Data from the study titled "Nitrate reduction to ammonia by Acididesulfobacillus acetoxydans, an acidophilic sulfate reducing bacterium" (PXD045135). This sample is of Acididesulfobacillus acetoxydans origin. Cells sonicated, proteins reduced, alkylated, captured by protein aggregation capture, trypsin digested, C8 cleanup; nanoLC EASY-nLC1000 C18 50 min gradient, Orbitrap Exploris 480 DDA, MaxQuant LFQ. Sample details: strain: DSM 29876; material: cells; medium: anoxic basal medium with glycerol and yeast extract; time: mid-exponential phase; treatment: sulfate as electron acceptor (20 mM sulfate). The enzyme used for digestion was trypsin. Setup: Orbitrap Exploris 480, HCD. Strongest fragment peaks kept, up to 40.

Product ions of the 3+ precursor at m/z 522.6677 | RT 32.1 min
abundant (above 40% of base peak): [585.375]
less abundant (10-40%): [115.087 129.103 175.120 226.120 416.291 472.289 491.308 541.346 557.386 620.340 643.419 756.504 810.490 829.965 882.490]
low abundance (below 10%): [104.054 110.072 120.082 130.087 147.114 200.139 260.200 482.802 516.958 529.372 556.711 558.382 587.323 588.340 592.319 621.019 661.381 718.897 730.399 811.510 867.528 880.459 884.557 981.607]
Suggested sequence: TRLTLPQLNIGVLK [firm, 99%]
Modified residues: none; Monoisotopic mass: 1564.9665 Da; Bond coverage: 9 of 13; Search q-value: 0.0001; Protein: Methyltransferase domain protein (DEACI_2052, A0A8S0XD67); Residues whose order the peaks leave open: T1-T4, G11-V12
Ions assigned: 129.10 (y1-H2O) | 130.09 (y1-NH3) | 147.11 (y1) | 200.14 (y4-NH3 2+) | 226.12 (int(PQ)) | 260.20 (y2) | 416.29 (y4) | 472.29 (b4) | 482.80 (y9-NH3 2+) | 491.31 (y9 2+) | 529.37 (y5) | 585.38 (b5) | 643.42 (y6) | 756.50 (y7) | 810.49 (b7) | 867.53 (y8-NH3) | 884.56 (y8) | 981.61 (y9)